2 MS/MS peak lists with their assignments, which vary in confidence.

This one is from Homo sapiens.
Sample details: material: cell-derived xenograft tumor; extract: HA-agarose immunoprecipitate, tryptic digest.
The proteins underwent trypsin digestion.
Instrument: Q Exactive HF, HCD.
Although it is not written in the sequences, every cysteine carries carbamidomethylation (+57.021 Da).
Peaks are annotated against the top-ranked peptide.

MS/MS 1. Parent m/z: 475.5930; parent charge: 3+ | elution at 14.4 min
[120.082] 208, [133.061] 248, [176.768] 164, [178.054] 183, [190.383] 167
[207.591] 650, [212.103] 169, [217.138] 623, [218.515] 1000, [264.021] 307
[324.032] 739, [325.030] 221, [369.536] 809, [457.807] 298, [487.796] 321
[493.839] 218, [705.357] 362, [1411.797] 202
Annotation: none made
Putative IDs: no confident match
Neutral mass: 1423.757 Da

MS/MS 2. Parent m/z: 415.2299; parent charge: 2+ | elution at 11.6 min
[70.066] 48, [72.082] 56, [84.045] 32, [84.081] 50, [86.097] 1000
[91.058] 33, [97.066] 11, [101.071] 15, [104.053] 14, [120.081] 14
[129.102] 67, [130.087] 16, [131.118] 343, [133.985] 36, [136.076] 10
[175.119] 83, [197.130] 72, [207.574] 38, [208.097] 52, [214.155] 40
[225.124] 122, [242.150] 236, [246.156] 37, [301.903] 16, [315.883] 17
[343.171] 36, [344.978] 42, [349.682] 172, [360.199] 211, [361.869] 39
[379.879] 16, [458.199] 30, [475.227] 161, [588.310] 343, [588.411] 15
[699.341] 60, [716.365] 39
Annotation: y1 (175.119), y3 (360.199), y5 (588.310), y6 (716.365), b2 (242.150), y3-NH3 (343.171), y6-NH3 (699.341), y6-H2O^2 (349.682), b2-NH3 (225.124), a2 (214.155), imm. Q-NH3 (84.045), imm. L/I (86.097), imm. Q (101.071)
Putative IDs:
1) LQDIANR: 0.30
2) LQIDANR: 0.20
Neutral mass: 828.445 Da